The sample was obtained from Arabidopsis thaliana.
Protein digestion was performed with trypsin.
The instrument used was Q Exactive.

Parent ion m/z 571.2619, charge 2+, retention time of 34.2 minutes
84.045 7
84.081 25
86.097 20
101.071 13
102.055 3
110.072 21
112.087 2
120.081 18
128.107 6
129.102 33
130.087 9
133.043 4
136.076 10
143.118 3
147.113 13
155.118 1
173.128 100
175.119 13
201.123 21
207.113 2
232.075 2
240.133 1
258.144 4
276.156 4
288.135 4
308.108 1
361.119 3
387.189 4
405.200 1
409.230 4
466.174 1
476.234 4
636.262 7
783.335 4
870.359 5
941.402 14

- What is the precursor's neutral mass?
  It is 1140.509 Da, since (m/z − 1.00728) × 2 gives that value.

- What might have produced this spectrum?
  TVASFC[Carbamidomethyl]AEEK [high, 99%]

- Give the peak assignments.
  84.045: imm. E-H2O | 84.081: imm. K-NH3 | 102.055: imm. E | 120.081: imm. F | 129.102: y1-H2O | 130.087: y1-NH3 | 133.043: imm. C(cam) | 147.113: y1 | 173.128: a2 | 201.123: b2 | 232.075: int(C[Carbamidomethyl]A) | 258.144: y2-H2O | 276.156: y2 | 308.108: int(FC[Carbamidomethyl]) | 361.119: int(C[Carbamidomethyl]AE) | 387.189: y3-H2O | 405.200: y3 | 466.174: int(ASFC[Carbamidomethyl]) | 476.234: y4 | 636.262: y5 | 783.335: y6 | 870.359: y7 | 941.402: y8